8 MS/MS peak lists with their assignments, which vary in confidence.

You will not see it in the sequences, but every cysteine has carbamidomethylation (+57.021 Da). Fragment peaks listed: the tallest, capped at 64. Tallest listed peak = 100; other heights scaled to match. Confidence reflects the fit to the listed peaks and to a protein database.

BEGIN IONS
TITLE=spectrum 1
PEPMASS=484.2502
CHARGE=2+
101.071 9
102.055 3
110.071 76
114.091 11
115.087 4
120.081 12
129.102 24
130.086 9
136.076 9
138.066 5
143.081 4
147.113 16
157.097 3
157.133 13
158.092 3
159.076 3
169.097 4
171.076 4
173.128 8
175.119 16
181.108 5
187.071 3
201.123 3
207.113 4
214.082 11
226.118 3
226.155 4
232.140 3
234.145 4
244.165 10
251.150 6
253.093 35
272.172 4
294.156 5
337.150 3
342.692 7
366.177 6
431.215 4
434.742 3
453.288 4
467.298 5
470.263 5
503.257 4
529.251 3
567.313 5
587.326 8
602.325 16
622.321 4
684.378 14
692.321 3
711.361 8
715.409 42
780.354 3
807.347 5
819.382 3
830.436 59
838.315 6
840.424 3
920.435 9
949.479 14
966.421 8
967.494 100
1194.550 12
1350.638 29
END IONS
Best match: HDIVEQAR
Confidence in the match: very strong
Next best: none found
Peak assignments:
101.071	immonium Q
102.055	immonium E
110.071	immonium H
158.092	y1-NH3
175.119	y1
253.093	b2
366.177	b3
470.263	int. IVEQ
503.257	y4
602.325	y5
715.409	y6
830.436	y7
967.494	parent

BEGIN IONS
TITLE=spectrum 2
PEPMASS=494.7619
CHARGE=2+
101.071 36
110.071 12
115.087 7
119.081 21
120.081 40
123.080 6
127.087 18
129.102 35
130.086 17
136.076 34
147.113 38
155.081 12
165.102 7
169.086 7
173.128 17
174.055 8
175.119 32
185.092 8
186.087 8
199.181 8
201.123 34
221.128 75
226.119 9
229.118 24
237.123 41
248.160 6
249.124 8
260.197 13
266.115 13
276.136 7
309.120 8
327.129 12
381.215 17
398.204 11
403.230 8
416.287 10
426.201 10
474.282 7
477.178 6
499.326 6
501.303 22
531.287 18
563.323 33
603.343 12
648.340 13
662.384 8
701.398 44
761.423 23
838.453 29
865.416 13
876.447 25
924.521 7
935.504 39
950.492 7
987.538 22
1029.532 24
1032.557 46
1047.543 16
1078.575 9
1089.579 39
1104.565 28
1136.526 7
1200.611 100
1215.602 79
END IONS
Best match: [Gln->pyro-Glu]-QTNVM[Oxidation]GVIK
Confidence in the match: strong
Next best: none found
Peak assignments:
101.071	immonium Q
129.102	y1-H2O
130.086	y1-NH3
147.113	y1
185.092	a2
260.197	y2
309.120	b3-H2O
327.129	b3
398.204	a4
416.287	y4
426.201	b4
499.326	y5-CH4SO
563.323	y5
662.384	y6

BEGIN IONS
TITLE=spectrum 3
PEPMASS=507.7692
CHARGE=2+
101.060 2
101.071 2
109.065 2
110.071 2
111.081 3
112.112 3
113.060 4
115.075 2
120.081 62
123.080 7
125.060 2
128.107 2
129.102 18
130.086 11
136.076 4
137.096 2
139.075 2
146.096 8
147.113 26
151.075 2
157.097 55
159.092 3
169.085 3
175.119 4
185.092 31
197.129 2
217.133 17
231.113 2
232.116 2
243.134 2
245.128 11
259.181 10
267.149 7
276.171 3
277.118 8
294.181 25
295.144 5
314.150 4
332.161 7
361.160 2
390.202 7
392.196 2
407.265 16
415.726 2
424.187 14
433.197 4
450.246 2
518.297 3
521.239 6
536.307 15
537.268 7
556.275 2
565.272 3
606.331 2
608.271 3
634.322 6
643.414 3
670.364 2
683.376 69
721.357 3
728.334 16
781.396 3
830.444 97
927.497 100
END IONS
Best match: SPFFELFK
Confidence in the match: very strong
Next best: none found
Peak assignments:
120.081	immonium F
129.102	y1-H2O
130.086	y1-NH3
147.113	y1
157.097	a2
185.092	b2
217.133	int. PF-CO
243.134	int. EL
245.128	int. PF
267.149	int. FF-CO
276.171	y2-H2O
277.118	int. FE
294.181	y2
295.144	int. FF
314.150	b3-H2O
332.161	b3
390.202	int. FEL
392.196	int. PFF
407.265	y3
415.726	y6++
424.187	int. FFE
518.297	y4-H2O
521.239	int. PFFE
536.307	y4
537.268	int. FFEL
608.271	b5
634.322	int. PFFEL
683.376	y5
721.357	b6
781.396	int. PFFELF
830.444	y6
927.497	y7

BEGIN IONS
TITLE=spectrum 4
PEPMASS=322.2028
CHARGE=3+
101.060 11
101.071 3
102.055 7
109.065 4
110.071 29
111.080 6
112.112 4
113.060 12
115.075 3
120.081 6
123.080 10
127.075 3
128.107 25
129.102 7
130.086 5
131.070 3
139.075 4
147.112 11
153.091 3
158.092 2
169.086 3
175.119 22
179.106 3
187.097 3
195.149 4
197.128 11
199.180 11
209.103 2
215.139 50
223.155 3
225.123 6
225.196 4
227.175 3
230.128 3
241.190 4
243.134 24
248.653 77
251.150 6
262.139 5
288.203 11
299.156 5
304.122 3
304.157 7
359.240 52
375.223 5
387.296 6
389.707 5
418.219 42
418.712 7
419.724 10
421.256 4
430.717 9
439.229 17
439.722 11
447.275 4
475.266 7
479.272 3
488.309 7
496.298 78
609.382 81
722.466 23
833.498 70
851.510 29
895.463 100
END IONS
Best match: IELLHAIR
Confidence in the match: very strong
Next best: none found
Peak assignments:
102.055	immonium E
110.071	immonium H
158.092	y1-NH3
175.119	y1
199.180	int. LL-CO
209.103	int. HA
215.139	a2
223.155	int. LH-CO
225.123	b2-H2O
227.175	int. LL
243.134	b2
248.653	y4++
251.150	int. LH
288.203	y2
359.240	y3
479.272	y4-NH3
496.298	y4
609.382	y5
722.466	y6
833.498	y7-H2O
851.510	y7

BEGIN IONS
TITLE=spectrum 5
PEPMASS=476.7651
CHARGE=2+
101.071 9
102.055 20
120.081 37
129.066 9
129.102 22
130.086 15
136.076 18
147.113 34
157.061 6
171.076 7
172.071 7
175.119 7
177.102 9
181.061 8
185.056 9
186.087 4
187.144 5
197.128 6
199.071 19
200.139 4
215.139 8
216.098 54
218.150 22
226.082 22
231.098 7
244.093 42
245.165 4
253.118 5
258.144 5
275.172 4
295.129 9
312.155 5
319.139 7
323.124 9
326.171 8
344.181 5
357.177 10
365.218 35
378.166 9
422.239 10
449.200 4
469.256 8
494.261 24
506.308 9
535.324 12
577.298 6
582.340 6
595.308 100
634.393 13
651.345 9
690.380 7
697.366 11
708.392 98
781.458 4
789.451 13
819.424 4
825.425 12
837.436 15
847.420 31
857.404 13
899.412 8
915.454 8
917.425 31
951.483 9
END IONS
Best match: NGFVIFQK
Confidence in the match: strong
Next best: none found
Protein: 26S proteasome non-ATPase regulatory subunit 8 homolog A-like (LOC104243054, A0A1U7XWU5)
Peak assignments:
101.071	immonium Q
120.081	immonium F
129.102	y1-H2O
130.086	y1-NH3
147.113	y1
172.071	b2
258.144	y2-NH3
275.172	y2
319.139	b3
422.239	y3
535.324	y4
634.393	y5
781.458	y6

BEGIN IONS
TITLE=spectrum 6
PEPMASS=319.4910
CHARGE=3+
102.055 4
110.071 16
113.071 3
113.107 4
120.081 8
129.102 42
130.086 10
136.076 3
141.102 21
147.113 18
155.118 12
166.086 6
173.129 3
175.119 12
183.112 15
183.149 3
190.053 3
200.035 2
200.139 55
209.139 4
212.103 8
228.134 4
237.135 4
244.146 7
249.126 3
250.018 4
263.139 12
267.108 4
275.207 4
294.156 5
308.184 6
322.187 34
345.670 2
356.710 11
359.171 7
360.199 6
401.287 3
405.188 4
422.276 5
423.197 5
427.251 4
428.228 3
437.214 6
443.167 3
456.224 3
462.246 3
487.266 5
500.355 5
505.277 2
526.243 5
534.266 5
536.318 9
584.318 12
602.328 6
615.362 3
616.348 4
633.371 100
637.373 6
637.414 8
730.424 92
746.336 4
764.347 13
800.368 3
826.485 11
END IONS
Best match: GVHEPDFR
Confidence in the match: very strong
Next best: none found
Peak assignments:
102.055	immonium E
110.071	immonium H
120.081	immonium F
129.102	a2
175.119	y1
212.103	b4++
294.156	b3
322.187	y2
405.188	b4-H2O
423.197	b4
437.214	y3
534.266	y4
800.368	y6

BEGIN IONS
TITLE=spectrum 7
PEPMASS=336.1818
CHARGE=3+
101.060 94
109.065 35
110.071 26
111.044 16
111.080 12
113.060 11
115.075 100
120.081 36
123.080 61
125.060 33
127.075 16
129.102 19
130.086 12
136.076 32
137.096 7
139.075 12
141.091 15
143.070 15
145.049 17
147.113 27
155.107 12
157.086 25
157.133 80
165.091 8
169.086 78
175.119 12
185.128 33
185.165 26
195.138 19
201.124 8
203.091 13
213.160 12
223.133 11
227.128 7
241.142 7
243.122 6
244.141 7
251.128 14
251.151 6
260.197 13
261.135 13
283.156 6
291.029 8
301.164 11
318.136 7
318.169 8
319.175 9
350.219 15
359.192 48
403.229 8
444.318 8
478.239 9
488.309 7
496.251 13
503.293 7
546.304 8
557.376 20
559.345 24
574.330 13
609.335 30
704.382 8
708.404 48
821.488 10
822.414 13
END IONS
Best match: ALFEHYVK
Confidence in the match: moderate
Next best: none found
Peak assignments:
110.071	immonium H
120.081	immonium F
129.102	y1-H2O
130.086	y1-NH3
136.076	immonium Y
147.113	y1
157.133	a2
185.128	b2
546.304	y4
822.414	y6

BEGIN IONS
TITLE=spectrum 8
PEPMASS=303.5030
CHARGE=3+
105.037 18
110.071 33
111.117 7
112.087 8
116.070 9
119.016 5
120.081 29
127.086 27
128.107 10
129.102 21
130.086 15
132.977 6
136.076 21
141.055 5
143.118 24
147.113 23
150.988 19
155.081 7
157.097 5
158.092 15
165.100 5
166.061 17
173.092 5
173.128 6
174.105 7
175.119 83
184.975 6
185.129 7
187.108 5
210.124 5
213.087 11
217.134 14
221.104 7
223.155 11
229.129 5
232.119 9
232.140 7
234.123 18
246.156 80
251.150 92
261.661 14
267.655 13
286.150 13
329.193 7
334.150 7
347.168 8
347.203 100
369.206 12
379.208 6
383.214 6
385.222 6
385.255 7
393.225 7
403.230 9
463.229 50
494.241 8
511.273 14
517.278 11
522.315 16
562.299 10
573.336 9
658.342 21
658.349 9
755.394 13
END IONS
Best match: LHPDVTAR
Confidence in the match: strong
Next best: none found
Peak assignments:
110.071	immonium H
112.087	immonium R-NH3
155.081	int. TA-H2O
158.092	y1-NH3
165.100	y3-H2O++
173.092	int. TA
174.105	y3++
175.119	y1
213.087	int. PD
223.155	a2
229.129	y2-NH3
232.119	b4++
246.156	y2
251.150	b2
329.193	y3-H2O
347.203	y3
463.229	b4
562.299	b5
658.349	y6

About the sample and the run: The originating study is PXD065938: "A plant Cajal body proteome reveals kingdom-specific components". In terms of species, the sample is from Nicotiana benthamiana. Proteins were cut into peptides with trypsin. The software merged each recognised isotope cluster into one peak at charge 1.